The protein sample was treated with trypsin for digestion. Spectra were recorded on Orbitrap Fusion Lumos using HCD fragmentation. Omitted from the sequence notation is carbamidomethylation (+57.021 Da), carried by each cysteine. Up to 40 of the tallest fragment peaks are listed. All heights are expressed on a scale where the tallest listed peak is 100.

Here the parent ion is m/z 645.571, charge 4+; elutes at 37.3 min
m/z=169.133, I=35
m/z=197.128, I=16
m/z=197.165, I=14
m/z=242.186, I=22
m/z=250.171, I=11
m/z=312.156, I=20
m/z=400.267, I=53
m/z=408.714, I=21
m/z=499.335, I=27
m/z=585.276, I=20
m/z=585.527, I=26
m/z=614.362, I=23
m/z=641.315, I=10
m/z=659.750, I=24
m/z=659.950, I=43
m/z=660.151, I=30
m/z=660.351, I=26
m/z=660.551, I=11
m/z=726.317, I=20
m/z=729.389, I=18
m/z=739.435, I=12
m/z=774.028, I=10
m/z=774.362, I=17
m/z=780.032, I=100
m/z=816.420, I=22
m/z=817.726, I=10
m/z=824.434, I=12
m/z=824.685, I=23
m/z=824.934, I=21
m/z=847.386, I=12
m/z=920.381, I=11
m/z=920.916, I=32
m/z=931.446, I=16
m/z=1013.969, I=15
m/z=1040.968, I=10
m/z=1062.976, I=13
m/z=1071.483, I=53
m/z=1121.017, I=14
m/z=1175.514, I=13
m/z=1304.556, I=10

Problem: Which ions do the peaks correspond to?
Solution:
y(3) 400.267
y(4) 499.335
y(4)++ 250.171
y(5) 614.362
y(6) 729.389
y(7) 816.420
y(7)++ 408.714
y(8) 931.446
y(10) 1175.514
y(11) 1304.556
y(12)++ 726.317
y(14)++ 847.386
y(15)++ 920.916
y(17)++ 1013.969
y(18)++ 1071.483
y(19)++ 1121.017
y(20)+++ 780.032
y(20)++++ 585.276
y(21)+++ 817.726
b(2) 242.186
b(7) 739.435
b(18)++ 1040.968
y(18)-NH3++ 1062.976
prec-NH3++++ 641.315
PV-CO internal 169.133
PV internal 197.128
PVD internal 312.156
y(20)++++ isotope 585.527

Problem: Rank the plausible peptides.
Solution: KLPVDSVFNKFEDEDSDDVPRK
How sure: almost certain, 99%